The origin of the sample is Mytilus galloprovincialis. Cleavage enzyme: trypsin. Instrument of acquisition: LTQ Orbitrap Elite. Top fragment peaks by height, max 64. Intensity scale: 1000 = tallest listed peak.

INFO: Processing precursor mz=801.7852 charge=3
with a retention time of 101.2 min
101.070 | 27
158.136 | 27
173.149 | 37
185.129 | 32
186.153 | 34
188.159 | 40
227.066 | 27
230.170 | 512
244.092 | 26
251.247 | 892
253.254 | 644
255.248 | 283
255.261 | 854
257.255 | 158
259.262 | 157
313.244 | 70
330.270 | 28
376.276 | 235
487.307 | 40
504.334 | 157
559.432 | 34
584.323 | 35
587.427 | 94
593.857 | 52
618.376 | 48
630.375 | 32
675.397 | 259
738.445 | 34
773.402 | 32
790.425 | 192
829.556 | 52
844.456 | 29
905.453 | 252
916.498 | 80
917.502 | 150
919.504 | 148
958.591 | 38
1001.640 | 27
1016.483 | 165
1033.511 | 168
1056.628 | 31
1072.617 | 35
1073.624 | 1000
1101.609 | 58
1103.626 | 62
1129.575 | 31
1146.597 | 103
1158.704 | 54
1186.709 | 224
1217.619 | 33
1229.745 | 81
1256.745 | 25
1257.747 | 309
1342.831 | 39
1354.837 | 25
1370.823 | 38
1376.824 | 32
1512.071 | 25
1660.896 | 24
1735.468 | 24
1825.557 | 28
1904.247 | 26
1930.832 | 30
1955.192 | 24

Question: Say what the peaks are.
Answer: Q immonium (101.07), int(LA) (185.13), cleaved tag (230.17), int(QD) (244.09), y1 (376.28), y2-NH3 (487.31), y2 (504.33), a1 (559.43), b1 (587.43), b6^2+ (593.86), y3 (618.38), y4 (675.40), y5-NH3 (773.40), y5 (790.43), b3 (829.56), y6 (905.45), b4 (958.59), y7-NH3 (1016.48), y7 (1033.51), b5 (1073.62), y8-NH3 (1129.58), y8 (1146.60), b6 (1186.71), a7 (1229.75), b7 (1257.75), a8 (1342.83), b8 (1370.82)

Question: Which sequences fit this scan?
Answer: [TMT6plex]-K[TMT6plex]LEEDLAIQDDGNQK[TMT6plex]
Match probability: 99%

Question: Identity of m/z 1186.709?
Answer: m/z: 1186.709 | Ion: b6 | Description: the first 6 residues (KLEEDL), charge 1+

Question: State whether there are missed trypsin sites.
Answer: 1, C-terminal to K1.

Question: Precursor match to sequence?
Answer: Against the calculated m/z of 801.7827, the error is +3.2 ppm.

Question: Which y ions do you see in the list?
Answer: y1, y2, y3, y4, y5, y6, y7 and y8.